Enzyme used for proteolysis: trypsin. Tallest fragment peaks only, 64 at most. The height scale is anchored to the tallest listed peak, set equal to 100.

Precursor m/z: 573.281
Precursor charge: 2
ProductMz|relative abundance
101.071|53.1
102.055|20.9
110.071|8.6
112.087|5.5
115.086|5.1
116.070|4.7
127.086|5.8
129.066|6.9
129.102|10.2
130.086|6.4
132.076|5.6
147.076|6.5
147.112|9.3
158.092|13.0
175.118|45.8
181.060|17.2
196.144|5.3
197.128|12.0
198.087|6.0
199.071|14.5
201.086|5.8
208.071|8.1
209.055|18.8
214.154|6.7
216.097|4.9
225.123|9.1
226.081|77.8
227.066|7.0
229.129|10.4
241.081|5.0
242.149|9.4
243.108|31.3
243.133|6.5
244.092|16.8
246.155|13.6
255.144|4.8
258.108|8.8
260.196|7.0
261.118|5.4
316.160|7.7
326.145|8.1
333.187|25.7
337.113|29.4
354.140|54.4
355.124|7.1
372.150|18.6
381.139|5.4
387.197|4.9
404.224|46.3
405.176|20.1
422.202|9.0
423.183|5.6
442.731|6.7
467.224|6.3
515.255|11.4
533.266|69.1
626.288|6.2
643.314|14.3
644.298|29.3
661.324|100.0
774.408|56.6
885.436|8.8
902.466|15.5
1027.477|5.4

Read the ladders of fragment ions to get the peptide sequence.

The precursor ion (m/z 573.281, charge 2+) has a neutral mass of 1144.547 Da.

The y-ion series, read from the C-terminus, with a start of 19.018 (water plus a proton):
y1 175.118: +156.100 = R
y2 246.155: +71.037 = A
y3 333.187: +87.032 = S
y4 404.224: +71.037 = A
y5 533.266: +129.042 = E
y6 661.324: +128.058 = Q
y7 774.408: +113.084 = L/I
y8 902.466: +128.058 = Q
Last y ion to MH+: 243.09 = possibly D + Q, or E + N, or G + W

The b series goes from the N-terminus, and its starting value is a proton (1.007):
b2 244.092: +243.085 = possibly D + Q, or E + N, or G + W
b3 372.150: +128.058 = Q

These singly charged ions give only part of the sequence: [243.085]QLQEASAR. Read L as L or I.

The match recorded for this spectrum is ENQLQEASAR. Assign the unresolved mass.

EN accounts for the 243.085 gap (calc. 243.086).
Whole peptide: calculated 1144.547 Da, measured 1144.547.

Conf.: almost certain, 99%
Peak labels: {"661.32": "y6", "226.08": "b2-H2O", "533.27": "y5", "774.41": "y7", "354.14": "b3-H2O", "101.07": "Q immonium", "404.22": "y4", "175.12": "y1", "243.11": "int NQ", "644.30": "y6-NH3", "333.19": "y3", "102.06": "a1", "372.15": "b3", "244.09": "b2", "902.47": "y8", "643.31": "y6-H2O", "246.16": "y2", "158.09": "y1-NH3", "515.26": "y5-H2O", "229.13": "y2-NH3", "242.15": "int QL", "258.11": "int QE", "885.44": "y8-NH3", "316.16": "y3-NH3", "355.12": "b3-NH3", "227.07": "b2-NH3", "442.73": "y8-H2O²⁺", "214.15": "int QL-CO", "467.22": "b4-H2O", "201.09": "int EA", "112.09": "R-NH3 immonium", "216.10": "a2", "387.20": "y4-NH3"}